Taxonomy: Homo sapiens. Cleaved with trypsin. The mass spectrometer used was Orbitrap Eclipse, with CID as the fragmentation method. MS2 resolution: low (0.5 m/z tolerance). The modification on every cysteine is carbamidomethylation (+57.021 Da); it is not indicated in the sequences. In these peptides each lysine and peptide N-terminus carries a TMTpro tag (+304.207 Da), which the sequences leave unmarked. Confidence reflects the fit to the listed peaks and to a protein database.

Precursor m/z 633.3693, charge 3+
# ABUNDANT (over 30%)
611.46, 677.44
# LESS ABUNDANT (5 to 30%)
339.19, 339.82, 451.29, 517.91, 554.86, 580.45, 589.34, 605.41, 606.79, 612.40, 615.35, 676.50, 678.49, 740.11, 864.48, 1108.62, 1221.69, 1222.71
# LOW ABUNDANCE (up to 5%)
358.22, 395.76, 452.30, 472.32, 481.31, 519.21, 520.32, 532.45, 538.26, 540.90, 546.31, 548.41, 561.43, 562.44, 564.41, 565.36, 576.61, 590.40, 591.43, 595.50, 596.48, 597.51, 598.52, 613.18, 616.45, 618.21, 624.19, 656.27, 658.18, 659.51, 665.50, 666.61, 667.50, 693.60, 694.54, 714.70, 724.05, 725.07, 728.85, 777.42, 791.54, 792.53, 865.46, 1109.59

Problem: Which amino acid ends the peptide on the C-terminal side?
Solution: Lysine (K).

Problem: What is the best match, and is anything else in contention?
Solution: LMDISPFLPEK, 99%

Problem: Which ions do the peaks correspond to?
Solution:
m/z 339.19: y3 2+
m/z 395.76: y4 2+
m/z 451.29: y1
m/z 452.30: y1 isotope
m/z 481.31: b6 2+
m/z 517.91: y6 2+
m/z 554.86: b7 2+
m/z 561.43: y7 2+
m/z 562.44: y2-H2O
m/z 580.45: y2
m/z 611.46: b8 2+
m/z 677.44: y3
m/z 678.49: y3 isotope
m/z 777.42: b4
m/z 864.48: b5
m/z 865.46: b5 isotope
m/z 1108.62: b7
m/z 1109.59: b7 isotope
m/z 1221.69: b8
m/z 1222.71: b8 isotope

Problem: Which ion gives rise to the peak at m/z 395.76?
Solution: Peak m/z 395.76 -> y4 2+: the last 4 residues (LPEK), charge 2+.

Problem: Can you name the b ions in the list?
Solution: b4, b5, b6, b7 and b8.

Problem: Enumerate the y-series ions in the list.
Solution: y1, y2, y3, y4, y6 and y7.

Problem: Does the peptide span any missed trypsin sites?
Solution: Count: 0.